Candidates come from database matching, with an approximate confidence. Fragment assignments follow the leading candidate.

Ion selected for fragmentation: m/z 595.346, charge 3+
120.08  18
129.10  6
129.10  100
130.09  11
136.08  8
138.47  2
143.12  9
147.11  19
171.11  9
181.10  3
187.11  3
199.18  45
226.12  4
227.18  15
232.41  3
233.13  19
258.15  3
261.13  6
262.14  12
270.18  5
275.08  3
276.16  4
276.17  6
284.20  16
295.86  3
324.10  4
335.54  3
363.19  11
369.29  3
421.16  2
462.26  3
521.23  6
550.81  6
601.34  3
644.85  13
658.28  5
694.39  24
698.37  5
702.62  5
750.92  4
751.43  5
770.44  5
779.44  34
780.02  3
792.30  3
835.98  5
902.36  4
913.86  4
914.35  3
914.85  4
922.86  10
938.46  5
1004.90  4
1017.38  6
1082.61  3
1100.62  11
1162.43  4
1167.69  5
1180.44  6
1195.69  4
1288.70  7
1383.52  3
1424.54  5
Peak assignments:
129.10: y1-H2O
130.09: y1-NH3
143.12: internal-LG-CO
147.11: y1
171.11: internal-LG
187.11: internal-VS
199.18: a2
227.18: b2
258.15: y2-H2O
270.18: internal-GIV
276.16: y2
284.20: b3
363.19: y3
462.26: y4
550.81: y10++
601.34: y11++
644.85: y12++
694.39: y13++
750.92: y14++
751.43: y14++ 13C
770.44: y15-H2O++
779.44: y15++
835.98: y16++
1082.61: y10-H2O
1100.62: y10
1288.70: y12
Top candidate: LLGIVSTPVRANTVSEK (confidence 0.99)
Modified residues: none
Molecular formula: C78H138N22O25
Intensity explained: 65%
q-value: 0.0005
Source protein: 28S ribosomal protein S28, mitochondrial (LOC113502205, A0A7E5WH30)
Position in protein: 175-191
Protein's organism: Trichoplusia ni
Neutral mass: 1783.016 Da

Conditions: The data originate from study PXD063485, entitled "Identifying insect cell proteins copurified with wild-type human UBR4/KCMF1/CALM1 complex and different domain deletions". Sampled organism(s): Trichoplusia ni. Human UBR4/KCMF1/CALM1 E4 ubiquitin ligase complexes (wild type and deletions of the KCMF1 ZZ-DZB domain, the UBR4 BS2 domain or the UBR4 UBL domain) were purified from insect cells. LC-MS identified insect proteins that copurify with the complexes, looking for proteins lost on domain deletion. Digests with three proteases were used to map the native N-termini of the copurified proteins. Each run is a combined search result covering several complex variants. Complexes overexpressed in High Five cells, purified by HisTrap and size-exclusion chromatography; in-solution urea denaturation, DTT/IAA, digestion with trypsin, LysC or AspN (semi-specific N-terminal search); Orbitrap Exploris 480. Sample conditions: strain: High Five cells; material: purified recombinant human UBR4/KCMF1/CALM1 complex with copurified insect proteins; extract: HisTrap affinity and size-exclusion purification. The proteins had been digested by trypsin. Spectra from Orbitrap Exploris 480, fragmentation method HCD.